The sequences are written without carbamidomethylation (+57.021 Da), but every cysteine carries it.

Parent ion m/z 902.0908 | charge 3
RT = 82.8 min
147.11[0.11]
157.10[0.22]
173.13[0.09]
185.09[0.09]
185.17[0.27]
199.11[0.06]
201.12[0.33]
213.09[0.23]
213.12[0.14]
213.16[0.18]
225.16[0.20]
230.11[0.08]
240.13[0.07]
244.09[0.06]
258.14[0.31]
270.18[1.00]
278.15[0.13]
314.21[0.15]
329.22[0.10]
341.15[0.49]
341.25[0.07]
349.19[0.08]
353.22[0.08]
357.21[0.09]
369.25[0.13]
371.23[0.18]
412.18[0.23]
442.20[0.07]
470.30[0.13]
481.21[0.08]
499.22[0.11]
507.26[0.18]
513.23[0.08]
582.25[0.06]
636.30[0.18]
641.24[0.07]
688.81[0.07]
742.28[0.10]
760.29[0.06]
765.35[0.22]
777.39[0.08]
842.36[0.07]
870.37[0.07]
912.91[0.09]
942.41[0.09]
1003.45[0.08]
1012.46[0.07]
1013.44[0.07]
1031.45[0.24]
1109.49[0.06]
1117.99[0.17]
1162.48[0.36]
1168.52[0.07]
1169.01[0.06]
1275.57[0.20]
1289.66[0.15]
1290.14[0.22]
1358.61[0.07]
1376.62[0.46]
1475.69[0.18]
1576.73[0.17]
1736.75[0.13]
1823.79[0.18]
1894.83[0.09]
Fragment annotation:
147.11: y1 +K
278.15: y2 +M
349.19: y3 +A
507.26: y5 +GT
636.30: y6 +E
765.35: y7 +E
1031.45: y9 +EH
1162.48: y10 +M
1275.57: y11 +L
1376.62: y12 +T
688.81: y12^2
1475.69: y13 +V
1576.73: y14 +T
1736.75: y15 +C
1823.79: y16 +S
1894.83: y17 +A
1117.99: y20^2 +PDQ
1168.52: y21^2 +T
157.10: b2 +GV
270.18: b3 +I
369.25: b4 +V
470.30: b5 +T
1013.44: y9-18
1358.61: y12-18
341.25: a4
173.13: int VT-28
185.09: int PD-28
185.17: int VI-28
199.11: int TP
201.12: int VT
213.09: int PD
213.16: int VI
230.11: int GTA
244.09: int DQ
314.21: int IVT
341.15: int PDQ
412.18: int PDQA
442.20: int TPDQ
499.22: int PDQAS
Rank 1: GVIVTPDQASCTVTLMEHEEGTAMK, 99%
Mods: only the fixed ones
Elemental formula: C112H186N30O41S3
Bonds covered: 19 of 24
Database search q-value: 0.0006
Source protein: Uncharacterized protein (LOC102148236, A0A9L0RG39)
Neutral mass: 2703.251 Da
Specificity: one end was not made by the enzyme
Residues whose order the peaks leave open: G1-V2, P6-Q8, E17-H18, G21-T22

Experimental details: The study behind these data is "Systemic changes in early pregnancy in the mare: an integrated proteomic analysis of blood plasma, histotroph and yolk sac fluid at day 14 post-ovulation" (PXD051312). Organism of origin: Equus caballus. The protease used was trypsin. Acquired with HCD fragmentation.